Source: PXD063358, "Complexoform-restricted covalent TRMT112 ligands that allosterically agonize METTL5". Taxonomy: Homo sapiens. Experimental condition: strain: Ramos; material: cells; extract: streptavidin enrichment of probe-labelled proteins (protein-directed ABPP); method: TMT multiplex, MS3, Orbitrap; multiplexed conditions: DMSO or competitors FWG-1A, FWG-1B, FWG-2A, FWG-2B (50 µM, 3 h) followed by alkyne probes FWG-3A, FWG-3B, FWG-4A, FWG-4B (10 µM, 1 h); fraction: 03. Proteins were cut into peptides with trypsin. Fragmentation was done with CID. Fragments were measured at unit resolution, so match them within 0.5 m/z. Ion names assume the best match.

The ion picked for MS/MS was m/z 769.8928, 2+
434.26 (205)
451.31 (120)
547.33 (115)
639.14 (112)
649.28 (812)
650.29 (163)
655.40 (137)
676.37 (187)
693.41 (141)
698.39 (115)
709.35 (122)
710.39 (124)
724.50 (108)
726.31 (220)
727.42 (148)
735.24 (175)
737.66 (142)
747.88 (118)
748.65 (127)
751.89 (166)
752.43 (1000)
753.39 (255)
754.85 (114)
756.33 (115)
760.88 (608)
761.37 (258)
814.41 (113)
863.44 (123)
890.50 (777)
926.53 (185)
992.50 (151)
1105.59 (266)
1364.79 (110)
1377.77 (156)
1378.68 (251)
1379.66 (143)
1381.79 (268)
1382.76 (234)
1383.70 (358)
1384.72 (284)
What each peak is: 649.28 -> y5+ | 863.44 -> y7+ | 992.50 -> y8+ | 547.33 -> b2+ | 676.37 -> b3+ | 890.50 -> b5+ | 1364.79 -> b9+ | 434.26 -> y3+ or b1+ | 1105.59 -> y9+ or b7+ | 760.88 -> p-H2O++ | 650.29 -> y5+ 13C
Top candidate: (+304.21)-ELEVDSQC(+57.02)VR
Chance of being right: 0.99
Mods: a TMTpro tag on the N-terminus and carbamidomethylation on C8 | Elemental formula: C57[13C]7H108N16[15N]2O23S | Theoretical neutral mass: 1537.7731 Da | Precursor mass error: -1.3 ppm | Backbone bonds with an ion: 4 of 9 | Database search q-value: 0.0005 | Stretches of unproven order: E1-L2, V4-D5, S6-V9